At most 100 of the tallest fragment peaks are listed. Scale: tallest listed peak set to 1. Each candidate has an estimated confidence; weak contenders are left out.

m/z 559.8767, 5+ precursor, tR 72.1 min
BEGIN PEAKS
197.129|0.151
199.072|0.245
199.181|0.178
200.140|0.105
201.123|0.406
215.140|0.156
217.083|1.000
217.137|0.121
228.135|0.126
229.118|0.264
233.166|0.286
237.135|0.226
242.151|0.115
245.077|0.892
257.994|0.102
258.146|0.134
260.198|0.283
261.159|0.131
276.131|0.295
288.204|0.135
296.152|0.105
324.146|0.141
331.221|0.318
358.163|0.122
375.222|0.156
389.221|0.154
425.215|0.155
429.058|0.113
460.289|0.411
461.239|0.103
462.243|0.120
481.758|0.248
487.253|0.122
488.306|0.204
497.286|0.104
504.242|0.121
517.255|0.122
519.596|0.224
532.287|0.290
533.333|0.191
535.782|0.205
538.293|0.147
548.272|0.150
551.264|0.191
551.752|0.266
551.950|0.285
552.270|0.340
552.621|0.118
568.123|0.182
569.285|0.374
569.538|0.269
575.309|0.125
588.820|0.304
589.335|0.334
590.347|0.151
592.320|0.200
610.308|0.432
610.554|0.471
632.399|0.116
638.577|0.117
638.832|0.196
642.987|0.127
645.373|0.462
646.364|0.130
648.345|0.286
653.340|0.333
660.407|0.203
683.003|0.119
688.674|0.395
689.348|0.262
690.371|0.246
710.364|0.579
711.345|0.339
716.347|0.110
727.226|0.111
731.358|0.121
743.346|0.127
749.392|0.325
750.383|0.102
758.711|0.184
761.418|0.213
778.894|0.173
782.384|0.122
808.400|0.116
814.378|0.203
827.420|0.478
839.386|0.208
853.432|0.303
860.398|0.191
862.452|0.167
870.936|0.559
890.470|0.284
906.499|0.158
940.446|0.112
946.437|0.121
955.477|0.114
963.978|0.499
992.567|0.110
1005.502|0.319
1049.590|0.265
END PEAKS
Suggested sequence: DEIFQVHWSPHNETILASSGTDRR
Estimated probability: 0.99
PTMs: none
Elemental formula: C121H183N37O40
Intensity explained: 31%
Bonds covered: 15 of 23
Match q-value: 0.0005
Source protein: Histone-binding protein RBBP7 (RBBP7, Q16576)
Taxon: Homo sapiens
Stretches of unproven order: D1-E2, F4-V6, A17-S19, G20-D22
Fragment ions:
* 217.083 = a2
* 245.077 = b2
* 710.364 = y13²⁺
* 870.936 = y16²⁺
* 963.978 = y17²⁺
* 827.420 = y15²⁺
* 688.674 = y18³⁺
* 653.340 = y12²⁺
* 331.221 = y2
* 588.820 = y11²⁺
* 551.950 = y15³⁺
* 481.758 = y9²⁺
* 519.596 = y14³⁺
* 778.894 = y14²⁺
* 425.215 = y8²⁺
* 389.221 = internal-IFQ
* 538.293 = y10²⁺
* 642.987 = y17³⁺
* 358.163 = b3
* 731.358 = b19³⁺

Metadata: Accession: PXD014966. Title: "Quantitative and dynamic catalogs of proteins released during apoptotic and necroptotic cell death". Species sampled: Homo sapiens. Recorded for this sample: time: 3 h; method: label-free. Proteins were subjected to digestion with trypsin. MS/MS fragmentation: HCD.